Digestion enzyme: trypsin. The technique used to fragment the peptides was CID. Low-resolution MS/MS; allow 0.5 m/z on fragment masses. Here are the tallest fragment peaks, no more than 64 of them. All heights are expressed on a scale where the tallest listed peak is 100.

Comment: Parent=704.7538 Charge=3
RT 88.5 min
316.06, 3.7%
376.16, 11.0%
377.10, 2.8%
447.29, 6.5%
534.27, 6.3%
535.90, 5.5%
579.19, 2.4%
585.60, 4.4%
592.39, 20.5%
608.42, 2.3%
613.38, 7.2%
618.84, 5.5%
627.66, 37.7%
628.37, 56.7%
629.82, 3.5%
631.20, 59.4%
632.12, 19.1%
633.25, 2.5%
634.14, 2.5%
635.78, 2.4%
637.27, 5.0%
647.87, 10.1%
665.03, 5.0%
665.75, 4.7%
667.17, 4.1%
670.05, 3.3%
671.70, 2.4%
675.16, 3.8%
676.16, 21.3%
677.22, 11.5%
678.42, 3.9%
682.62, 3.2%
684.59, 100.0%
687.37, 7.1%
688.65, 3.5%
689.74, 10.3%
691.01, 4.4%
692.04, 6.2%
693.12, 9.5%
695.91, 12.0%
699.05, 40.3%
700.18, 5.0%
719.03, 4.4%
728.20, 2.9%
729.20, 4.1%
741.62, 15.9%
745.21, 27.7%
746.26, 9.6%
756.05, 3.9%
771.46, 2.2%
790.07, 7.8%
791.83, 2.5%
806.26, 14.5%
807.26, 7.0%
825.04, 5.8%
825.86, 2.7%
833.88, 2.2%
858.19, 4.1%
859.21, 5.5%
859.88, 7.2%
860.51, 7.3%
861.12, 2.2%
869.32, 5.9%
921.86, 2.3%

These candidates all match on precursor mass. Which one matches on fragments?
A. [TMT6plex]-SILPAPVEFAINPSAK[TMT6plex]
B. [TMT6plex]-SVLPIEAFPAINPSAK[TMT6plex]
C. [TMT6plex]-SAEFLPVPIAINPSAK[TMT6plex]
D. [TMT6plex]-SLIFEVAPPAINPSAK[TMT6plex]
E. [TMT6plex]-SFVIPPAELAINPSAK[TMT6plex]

The answer is E, [TMT6plex]-SFVIPPAELAINPSAK[TMT6plex]. b and y ion matches: 7 for A, 8 for B, 7 for C, 8 for D and 11 for E.

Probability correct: 0.99
What each peak is:
- 376.16: y(1)
- 377.10: y(1) M+1
- 447.29: y(2)
- 534.27: y(3)
- 592.39: b(9) 2+
- 628.37: b(10) 2+
- 631.20: y(4)
- 632.12: y(4) M+1
- 676.16: b(4)
- 677.22: b(4) M+1
- 684.59: b(11) 2+
- 741.62: b(12) 2+
- 745.21: y(5)
- 746.26: y(5) M+1